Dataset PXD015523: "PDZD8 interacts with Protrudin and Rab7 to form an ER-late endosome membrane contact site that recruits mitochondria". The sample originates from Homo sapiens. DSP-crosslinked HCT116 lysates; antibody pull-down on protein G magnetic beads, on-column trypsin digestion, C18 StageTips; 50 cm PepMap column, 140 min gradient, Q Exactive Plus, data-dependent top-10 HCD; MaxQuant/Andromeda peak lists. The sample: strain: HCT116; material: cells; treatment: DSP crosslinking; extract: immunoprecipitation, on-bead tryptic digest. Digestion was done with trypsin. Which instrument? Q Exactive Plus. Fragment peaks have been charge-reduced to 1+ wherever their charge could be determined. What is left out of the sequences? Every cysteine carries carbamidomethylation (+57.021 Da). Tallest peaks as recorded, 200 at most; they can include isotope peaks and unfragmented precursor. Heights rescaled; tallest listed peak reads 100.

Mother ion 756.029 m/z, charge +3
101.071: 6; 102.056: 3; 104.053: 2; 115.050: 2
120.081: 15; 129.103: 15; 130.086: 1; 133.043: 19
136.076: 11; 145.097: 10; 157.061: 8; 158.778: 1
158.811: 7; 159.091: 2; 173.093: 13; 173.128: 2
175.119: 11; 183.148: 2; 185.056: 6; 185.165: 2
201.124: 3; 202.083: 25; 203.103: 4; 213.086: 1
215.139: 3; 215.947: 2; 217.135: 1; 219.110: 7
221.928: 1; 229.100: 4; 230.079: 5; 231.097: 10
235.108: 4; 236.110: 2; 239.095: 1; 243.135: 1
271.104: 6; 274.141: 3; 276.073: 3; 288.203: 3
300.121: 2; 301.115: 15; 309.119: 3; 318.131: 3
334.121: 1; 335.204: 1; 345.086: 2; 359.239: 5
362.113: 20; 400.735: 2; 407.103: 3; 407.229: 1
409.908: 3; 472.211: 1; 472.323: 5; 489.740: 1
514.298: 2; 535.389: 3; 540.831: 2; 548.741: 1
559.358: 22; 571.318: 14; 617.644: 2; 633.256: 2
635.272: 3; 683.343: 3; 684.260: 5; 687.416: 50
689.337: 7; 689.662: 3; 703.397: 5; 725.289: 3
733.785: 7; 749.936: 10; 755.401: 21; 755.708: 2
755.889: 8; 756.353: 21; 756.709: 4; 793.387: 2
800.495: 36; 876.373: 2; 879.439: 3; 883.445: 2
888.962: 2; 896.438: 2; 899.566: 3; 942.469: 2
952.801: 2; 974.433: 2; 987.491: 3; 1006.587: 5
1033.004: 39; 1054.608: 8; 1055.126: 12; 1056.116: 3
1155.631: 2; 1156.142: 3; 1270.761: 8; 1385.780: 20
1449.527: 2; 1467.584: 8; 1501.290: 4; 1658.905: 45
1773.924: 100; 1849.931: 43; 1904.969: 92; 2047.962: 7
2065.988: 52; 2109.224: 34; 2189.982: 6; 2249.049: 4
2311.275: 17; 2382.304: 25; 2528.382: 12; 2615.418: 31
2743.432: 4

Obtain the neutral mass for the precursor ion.
Taking the proton mass 1.00728 off the m/z and then multiplying by 3 gives 2265.065 Da.

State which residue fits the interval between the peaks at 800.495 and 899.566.
Between the peaks lies a gap of 99.071, matching valine (V), for which the residue mass is 99.068.

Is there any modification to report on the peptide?
Negative.

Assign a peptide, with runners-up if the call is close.
SNCMDCLDRTNVIQSLLAR
Confidence: 99%

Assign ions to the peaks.
mz,ion
175.12,y1+
359.24,y3+
472.32,y4+
559.36,y5+
687.42,y6+
800.50,y7+
899.57,y8+
1270.76,y11+
1385.78,y12+
749.94,y13++
1658.91,y14+
1773.92,y15+
1904.97,y16+
1033.00,y17++
202.08,b2+
362.11,b3+
684.26,b11++
733.79,b12++
335.20,y6-H2O++
2047.96,y17-NH3+
185.06,b2-NH3+
345.09,b3-NH3+
725.29,b12-NH3++
334.12,a3+
173.13,internal SL-CO
201.12,internal SL
407.10,internal CMD
101.07,Q immonium
104.05,M immonium
133.04,C(cam) immonium

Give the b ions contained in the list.
b2, b3, b11 and b12.

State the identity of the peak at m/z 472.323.
m/z 472.323 is assigned as y4+, that is, the last 4 residues (LLAR), charge 1+.